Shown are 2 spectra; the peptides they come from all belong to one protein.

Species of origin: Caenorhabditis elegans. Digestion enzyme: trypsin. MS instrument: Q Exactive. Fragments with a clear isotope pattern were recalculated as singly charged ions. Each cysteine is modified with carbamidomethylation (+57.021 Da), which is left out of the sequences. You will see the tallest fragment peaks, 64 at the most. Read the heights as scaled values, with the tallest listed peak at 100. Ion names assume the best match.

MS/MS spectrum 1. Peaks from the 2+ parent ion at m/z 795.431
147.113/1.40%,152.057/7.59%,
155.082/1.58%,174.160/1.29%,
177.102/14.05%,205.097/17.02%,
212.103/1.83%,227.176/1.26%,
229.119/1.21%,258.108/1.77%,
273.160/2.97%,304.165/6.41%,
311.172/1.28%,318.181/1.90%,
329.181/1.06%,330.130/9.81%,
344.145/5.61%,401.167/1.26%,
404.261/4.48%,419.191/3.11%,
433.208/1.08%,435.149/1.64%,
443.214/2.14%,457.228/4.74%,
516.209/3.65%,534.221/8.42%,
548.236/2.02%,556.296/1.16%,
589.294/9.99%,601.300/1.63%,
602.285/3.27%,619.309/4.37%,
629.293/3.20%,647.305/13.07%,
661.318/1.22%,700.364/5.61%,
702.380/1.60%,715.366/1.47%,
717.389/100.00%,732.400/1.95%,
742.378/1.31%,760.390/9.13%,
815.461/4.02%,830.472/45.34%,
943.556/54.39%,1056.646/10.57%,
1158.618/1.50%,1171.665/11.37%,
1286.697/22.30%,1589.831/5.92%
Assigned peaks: 147.11 y1+, 404.26 y3+, 717.39 y6+, 830.47 y7+, 943.56 y8+, 1056.65 y9+, 1171.67 y10+, 1286.70 y11+, 205.10 b2+, 304.17 b3+, 419.19 b4+, 534.22 b5+, 647.31 b6+, 760.39 b7+, 700.36 y6-NH3+, 516.21 b5-H2O+, 629.29 b6-H2O+, 742.38 b7-H2O+, 177.10 a2+, 619.31 a6+, 227.18 int(II), 229.12 int(DI), 330.13 int(VDD), 344.15 int(DDI), 443.21 int(VDDI), 457.23 int(DDII)
Ranking:
* GFVDDIIIPSETRK (0.99)

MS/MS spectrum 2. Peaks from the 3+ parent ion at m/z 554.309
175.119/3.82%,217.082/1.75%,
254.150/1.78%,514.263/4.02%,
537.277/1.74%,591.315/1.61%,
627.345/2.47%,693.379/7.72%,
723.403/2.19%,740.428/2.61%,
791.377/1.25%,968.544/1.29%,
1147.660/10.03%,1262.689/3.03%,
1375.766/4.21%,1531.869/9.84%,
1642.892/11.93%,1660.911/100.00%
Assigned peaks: 175.12 y1+, 537.28 y4+, 693.38 y5+, 1147.66 y9+, 1262.69 y10+, 1375.77 y11+, 1531.87 y12+, 514.26 b4+, 627.35 b5+, 740.43 b6+, 968.54 b8+, 791.38 y6-NH3+, 723.40 b6-NH3+, 1660.91 p+
Ranking:
* ERIDLLLDRNTFR (0.99)

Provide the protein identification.
Propionyl-CoA carboxylase beta chain, mitochondrial (pccb-1, Q20676).

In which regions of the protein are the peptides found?
ERIDLLLDRNTFR (66-78), GFVDDIIIPSETRK (497-510).

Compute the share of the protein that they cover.
That is 27 of 536 residues, so 5%.